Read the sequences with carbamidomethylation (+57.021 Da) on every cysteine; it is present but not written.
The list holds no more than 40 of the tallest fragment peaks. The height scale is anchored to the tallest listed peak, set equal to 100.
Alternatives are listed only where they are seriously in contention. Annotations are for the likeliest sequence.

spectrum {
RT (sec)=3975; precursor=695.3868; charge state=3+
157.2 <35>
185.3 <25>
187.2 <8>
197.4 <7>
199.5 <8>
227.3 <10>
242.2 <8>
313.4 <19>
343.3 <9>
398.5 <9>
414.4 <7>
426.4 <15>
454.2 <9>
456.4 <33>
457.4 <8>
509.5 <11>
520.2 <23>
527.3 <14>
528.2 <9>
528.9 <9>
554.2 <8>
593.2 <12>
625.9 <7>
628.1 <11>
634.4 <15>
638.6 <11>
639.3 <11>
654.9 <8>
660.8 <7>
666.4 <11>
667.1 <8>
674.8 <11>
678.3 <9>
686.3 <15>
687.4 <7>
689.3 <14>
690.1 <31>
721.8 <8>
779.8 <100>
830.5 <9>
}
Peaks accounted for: 456.4 y4; 593.2 y5 +H; 666.4 y12++; 779.8 y14++ +PE; 520.2 y14+++; 634.4 y18+++; 185.3 b2 +AL; 313.4 b4 +AG; 426.4 b5 +L; 527.3 b6 +T; 690.1 b14++; 509.5 b6-H2O; 157.2 a2 or y1-H2O; 457.4 y4 13C
Interpretation: ALAGLTPEVQVEGLLHPSPR
Est. probability: 90%
Molecular formula: C93H154N26O28
Monoisotopic mass: 2083.1426 Da
Precursor mass error: -1.9 ppm
Cleavages seen: 8 of 19
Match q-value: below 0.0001
Taxon: Mus musculus

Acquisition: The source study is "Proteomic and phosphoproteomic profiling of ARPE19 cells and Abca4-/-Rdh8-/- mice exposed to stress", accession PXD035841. Species in the dataset: Homo sapiens and Mus musculus. Experimental condition: genotype: Abca4-/-Rdh8-/- double knockout; material: retina. Cleaved with trypsin. Spectra were acquired by HCD fragmentation; the instrument was Orbitrap Fusion Lumos. Fragment tolerance: 0.5 m/z.